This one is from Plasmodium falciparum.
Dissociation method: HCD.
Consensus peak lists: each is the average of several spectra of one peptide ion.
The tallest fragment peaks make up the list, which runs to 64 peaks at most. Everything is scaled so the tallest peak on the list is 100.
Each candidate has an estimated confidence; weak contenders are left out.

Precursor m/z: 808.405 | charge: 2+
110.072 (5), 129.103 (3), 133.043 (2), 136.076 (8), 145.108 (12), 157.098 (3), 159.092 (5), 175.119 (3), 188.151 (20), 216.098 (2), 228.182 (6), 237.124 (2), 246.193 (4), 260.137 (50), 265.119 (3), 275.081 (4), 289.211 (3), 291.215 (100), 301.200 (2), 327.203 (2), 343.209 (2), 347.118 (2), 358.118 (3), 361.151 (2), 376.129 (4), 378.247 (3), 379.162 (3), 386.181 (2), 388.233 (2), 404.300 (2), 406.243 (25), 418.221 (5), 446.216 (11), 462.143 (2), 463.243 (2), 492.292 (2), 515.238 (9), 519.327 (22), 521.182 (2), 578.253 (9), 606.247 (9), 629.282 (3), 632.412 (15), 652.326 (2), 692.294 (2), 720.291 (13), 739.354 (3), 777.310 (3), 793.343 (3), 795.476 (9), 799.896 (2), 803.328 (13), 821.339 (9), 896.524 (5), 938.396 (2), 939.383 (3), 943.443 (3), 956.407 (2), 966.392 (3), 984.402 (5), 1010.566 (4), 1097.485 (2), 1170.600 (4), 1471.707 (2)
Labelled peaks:
ion	m/z
y_1	291.215
y_2	406.243
y_3	519.327
y_4	632.412
y_5	795.476
y_6	896.524
y_7	1010.566
y_8	1170.600
b_1	260.137
b_2	446.216
b_3	606.247
b_4	720.291
b_5	821.339
b_6	984.402
b_7	1097.485
y_2-H2O	388.233
b_5-H2O	803.328
b_6-H2O	966.392
a_2	418.221
a_3	578.253
a_4	692.294
a_5	793.343
a_6	956.407
precursor-NH3++	799.896
internal-NT	216.098
internal-TY-CO	237.124
internal-TY	265.119
internal-C(cam)N	275.081
internal-WC(cam)	347.118
internal-C(cam)NT-H2O	358.118
internal-NTY-H2O	361.151
internal-C(cam)NT	376.129
internal-NTY	379.162
immonium C(cam)	133.043
immonium Y	136.076
immonium W	159.092
tag ion	145.108
Candidate: (itraq4)-DWC(cam)NTYLLDK(itraq4)
Est. probability: 99%
Bond coverage: 9 of 9 | Stretches of unproven order: none